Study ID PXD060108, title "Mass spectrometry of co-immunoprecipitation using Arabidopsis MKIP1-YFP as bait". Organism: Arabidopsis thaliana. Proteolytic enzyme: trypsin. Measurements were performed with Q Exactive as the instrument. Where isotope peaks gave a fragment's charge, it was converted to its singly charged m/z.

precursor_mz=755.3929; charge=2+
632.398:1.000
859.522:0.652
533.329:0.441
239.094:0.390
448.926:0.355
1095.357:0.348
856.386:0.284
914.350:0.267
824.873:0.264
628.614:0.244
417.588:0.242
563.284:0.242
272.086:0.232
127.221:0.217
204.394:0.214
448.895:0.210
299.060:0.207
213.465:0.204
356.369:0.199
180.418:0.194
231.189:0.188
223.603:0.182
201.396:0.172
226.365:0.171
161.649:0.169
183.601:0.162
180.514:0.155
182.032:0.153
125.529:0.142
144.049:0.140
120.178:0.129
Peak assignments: y5 533.329, y6 +V 632.398, y8 +NL 859.522, b3-H2O 272.086
What it could be:
1. SDSFDVNLVSLVSK, 60%